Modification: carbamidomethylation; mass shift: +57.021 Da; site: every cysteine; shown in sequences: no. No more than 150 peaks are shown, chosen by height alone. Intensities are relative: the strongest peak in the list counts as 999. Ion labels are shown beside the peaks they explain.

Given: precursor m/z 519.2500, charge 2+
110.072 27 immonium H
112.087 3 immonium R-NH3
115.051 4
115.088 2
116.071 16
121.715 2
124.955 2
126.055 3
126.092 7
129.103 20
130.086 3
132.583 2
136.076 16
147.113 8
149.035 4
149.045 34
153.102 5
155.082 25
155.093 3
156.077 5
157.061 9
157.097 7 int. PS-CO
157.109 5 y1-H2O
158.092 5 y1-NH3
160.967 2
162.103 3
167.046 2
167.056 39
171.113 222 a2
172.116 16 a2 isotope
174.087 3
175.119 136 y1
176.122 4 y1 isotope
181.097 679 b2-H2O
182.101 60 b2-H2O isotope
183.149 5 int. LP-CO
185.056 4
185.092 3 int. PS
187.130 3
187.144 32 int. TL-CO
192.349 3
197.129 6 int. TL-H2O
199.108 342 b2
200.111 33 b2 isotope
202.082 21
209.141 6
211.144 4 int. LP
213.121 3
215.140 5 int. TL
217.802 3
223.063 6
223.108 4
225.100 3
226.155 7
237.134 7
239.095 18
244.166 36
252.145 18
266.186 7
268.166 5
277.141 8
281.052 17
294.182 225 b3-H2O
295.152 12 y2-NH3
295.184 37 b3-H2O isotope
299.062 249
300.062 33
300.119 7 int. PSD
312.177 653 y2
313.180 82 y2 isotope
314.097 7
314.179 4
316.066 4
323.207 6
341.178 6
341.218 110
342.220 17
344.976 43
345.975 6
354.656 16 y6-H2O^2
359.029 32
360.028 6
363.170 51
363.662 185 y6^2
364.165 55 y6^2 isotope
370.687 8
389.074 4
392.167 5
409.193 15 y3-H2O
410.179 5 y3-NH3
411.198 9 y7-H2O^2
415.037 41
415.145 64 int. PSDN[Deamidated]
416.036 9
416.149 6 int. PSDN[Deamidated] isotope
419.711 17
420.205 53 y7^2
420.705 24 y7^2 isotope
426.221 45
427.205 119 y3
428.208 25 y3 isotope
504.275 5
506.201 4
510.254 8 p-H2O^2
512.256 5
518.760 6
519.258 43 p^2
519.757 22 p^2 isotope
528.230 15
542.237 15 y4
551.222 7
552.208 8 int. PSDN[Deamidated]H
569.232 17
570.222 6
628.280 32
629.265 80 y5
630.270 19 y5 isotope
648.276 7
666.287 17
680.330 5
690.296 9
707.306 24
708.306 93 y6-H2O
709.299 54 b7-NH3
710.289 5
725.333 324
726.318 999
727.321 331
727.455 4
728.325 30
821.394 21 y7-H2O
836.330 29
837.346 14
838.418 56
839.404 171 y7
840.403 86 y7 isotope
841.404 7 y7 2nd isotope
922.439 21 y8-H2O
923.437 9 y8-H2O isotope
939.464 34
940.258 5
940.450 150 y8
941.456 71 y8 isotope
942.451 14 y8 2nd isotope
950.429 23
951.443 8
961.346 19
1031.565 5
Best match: PTLPSDN[Deamidated]HR, probable
Chemical formula: C43H68N14O16 | Mass error: -8.0 ppm | Bonds covered: 8 of 8 | From protein: Ataxin-1 (ATXN1, P54253) | Protein positions: 31-39 | Species: Homo sapiens | Observed mass: 1036.485 Da | Residues whose order the peaks leave open: none

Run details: Organism: Homo sapiens. Tandem mass spectra were obtained by HCD.